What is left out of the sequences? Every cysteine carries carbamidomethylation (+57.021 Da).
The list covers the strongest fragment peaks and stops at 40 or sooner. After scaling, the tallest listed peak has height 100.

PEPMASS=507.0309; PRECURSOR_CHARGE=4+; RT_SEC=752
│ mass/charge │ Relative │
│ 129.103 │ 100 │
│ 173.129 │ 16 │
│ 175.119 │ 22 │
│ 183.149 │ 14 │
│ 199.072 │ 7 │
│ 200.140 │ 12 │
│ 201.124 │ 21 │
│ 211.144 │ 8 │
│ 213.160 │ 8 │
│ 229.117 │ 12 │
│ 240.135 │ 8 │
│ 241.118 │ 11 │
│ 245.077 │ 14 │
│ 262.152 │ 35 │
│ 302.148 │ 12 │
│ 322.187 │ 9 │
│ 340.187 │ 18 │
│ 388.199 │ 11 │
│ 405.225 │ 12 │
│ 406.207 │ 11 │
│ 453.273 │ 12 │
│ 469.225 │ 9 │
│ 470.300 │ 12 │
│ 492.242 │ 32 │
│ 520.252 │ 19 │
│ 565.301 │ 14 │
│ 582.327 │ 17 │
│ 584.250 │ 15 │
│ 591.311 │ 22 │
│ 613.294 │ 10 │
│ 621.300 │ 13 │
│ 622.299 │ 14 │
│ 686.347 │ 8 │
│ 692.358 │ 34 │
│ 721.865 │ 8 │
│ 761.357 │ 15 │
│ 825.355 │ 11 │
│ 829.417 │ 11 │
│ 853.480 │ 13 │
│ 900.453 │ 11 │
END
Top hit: KEVIIAKDEVAHTVTESR, 0.99
Mods: none | Elemental formula: C87H149N25O30 | Precursor mass error: +2.1 ppm | Share of listed intensity explained: 55% | Bond coverage: 11 of 17 | Protein: RAC-beta serine/threonine-protein kinase (AKT2, P31751)
Fragment assignments:
262.152: y2
692.358: y6
492.242: y4
175.119: y1
591.311: y5
201.124: int(TV)
340.187: b3-NH3
173.129: int(TV-CO)
245.077: int(DE)
622.299: y11²⁺
200.140: int(AK)
229.117: int(EV)
470.300: b4
453.273: b4-NH3
829.417: y7
241.118: b2-NH3
900.453: y8
406.207: y7-H2O²⁺
613.294: y11-H2O²⁺
721.865: y13²⁺
686.347: y12²⁺
240.135: b2-H2O
213.160: int(VI)

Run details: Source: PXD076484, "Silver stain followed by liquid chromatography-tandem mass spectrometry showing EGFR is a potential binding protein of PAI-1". The sample under study is from Homo sapiens. Conditions of this sample: strain: Panc-1; material: pancreatic ductal adenocarcinoma cells; treatment: pull-down with bait Flag-PAI-1; extract: anti-Flag immunoprecipitate. Protein digestion was performed with trypsin. Spectra from Q Exactive Plus, fragmentation method HCD.